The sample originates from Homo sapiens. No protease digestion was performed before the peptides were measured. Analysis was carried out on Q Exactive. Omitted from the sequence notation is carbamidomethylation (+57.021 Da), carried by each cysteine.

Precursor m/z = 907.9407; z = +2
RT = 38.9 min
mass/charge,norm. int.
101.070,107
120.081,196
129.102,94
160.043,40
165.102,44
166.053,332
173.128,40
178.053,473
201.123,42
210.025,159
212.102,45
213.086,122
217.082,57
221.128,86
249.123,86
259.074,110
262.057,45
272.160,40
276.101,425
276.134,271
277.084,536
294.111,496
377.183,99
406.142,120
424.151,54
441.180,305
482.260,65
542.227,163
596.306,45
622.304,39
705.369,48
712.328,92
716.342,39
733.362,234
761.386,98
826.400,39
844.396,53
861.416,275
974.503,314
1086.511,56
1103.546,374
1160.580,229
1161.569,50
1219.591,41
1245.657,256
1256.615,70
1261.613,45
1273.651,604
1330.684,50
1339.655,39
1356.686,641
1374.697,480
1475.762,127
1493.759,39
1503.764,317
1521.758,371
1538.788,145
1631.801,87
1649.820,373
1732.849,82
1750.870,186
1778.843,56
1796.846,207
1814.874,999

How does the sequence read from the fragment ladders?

The precursor ion (m/z 907.9407, charge 2+) has a neutral mass of 1813.867 Da.

y ladder (C-terminus first), start = water + proton (19.018):
y1 166.053: +147.035 = M(+15.99)
y2 294.111: +128.058 = Q
y3 441.180: +147.069 = F
y4 542.227: +101.047 = T
y6 712.328: +170.101 = tentatively A + V, or G + L/I, order unknown
Whole peptide (MH+) minus the last y ion: 1102.55 = a gap (residues unknown)

b-ion ladder, read starting at the N-terminus, from a single proton (1.007):
b ion 482.260: +481.253 = a gap (residues unknown)
b ion 596.306: +114.046 = N
b ion 733.362: +137.056 = H
b ion 861.416: +128.054 = Q
b ion 974.503: +113.087 = L/I
b ion 1103.546: +129.043 = E
b ion 1273.651: +170.105 = tentatively A + V, or G + L/I, order unknown
b ion 1374.697: +101.046 = T
b ion 1521.758: +147.061 = F
b ion 1649.820: +128.062 = Q
Taking water and the last b ion from MH+ leaves 147.04 = M(+15.99)

Sequence with mass gaps: [481.253 Da]NHQLE[170.105 Da]TFQM[+15.9949]. Mass does not tell L from I, so L stands for either.

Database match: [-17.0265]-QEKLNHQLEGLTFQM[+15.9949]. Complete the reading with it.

[-17.0265]-QEKL accounts for the 481.253 gap (calc. 481.254).
GL accounts for the 170.105 gap (calc. 170.106).
Total: 1813.867 Da calculated, 1813.867 Da from the precursor.

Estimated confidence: 99%
Explained peaks: 166.053 (y1), 294.111 (y2), 441.180 (y3), 542.227 (y4), 712.328 (y6), 482.260 (b4), 596.306 (b5), 733.362 (b6), 861.416 (b7), 974.503 (b8), 1103.546 (b9), 1273.651 (b11), 1374.697 (b12), 1521.758 (b13), 761.386 (b13²⁺), 1649.820 (b14), 276.101 (y2-H2O), 277.084 (y2-NH3), 377.183 (y3-CH4SO), 424.151 (y3-NH3), 844.396 (b7-NH3), 1086.511 (b9-NH3), 1256.615 (b11-NH3), 1356.686 (b12-H2O), 1503.764 (b13-H2O), 1631.801 (b14-H2O), 213.086 (a2), 705.369 (a6), 1245.657 (a11), 1814.874 (parent), 221.128 (int. TF-CO), 249.123 (int. TF), 272.160 (int. GLT), 276.134 (int. FQ), 101.070 (Imm-Q), 120.081 (Imm-F)